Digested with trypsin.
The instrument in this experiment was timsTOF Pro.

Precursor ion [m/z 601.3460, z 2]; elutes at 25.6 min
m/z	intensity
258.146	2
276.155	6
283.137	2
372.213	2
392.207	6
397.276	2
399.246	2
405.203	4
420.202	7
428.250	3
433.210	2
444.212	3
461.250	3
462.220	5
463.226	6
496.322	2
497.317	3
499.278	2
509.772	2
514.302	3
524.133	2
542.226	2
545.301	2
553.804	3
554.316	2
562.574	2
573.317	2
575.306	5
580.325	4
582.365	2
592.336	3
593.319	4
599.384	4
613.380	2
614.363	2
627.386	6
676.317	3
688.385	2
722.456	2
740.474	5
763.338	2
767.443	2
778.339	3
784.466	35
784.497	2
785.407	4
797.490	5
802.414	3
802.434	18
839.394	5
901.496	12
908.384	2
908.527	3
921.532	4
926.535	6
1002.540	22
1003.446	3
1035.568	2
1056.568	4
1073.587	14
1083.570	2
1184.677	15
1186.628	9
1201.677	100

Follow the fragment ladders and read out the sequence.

Precursor record: m/z 601.3460 | charge 2+ | neutral mass 1200.677 Da.

Start at 19.018 (water plus a proton) and follow the y series from the C-terminus:
y2 276.155: +257.137 = maybe E + K, or R + T; order not shown
y3 405.203: +129.048 = E
y4 462.220: +57.017 = G
y5 575.306: +113.086 = L/I
y6 688.385: +113.079 = L/I
y7 802.434: +114.049 = N
y8 901.496: +99.062 = V
y9 1002.540: +101.044 = T
y10 1073.587: +71.047 = A
Gap between the last y ion and the whole peptide (MH+): 128.10 = K

The b series is read from the N-terminus and starts from a proton (1.007):
b(n) 514.302: +513.295 = unidentified residues
b(n) 627.386: +113.084 = L/I
b(n) 740.474: +113.088 = L/I
b(n) 797.490: +57.016 = G
b(n) 926.535: +129.045 = E
Remainder from the last b ion to MH+ minus water: 257.14 = maybe E + K, or R + T; order not shown

These singly charged ions give only part of the sequence: KATVNLLGE[257.137 Da]. Read L as L or I.

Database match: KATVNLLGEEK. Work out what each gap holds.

257.137 = EK (calculated 257.138)
The peptide's calculated mass is 1200.671 Da.

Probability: 99%
Marked peaks: 276.155: y2, 405.203: y3, 462.220: y4, 575.306: y5, 688.385: y6, 802.434: y7, 901.496: y8, 1002.540: y9, 1073.587: y10, 514.302: b5, 627.386: b6, 740.474: b7, 797.490: b8, 399.246: b8 2+, 926.535: b9, 258.146: y2-H2O, 444.212: y4-H2O, 785.407: y7-NH3, 1056.568: y10-NH3, 722.456: b7-H2O, 908.527: b9-H2O, 592.336: precursor-H2O 2+, 1201.677: precursor, 428.250: int TVNL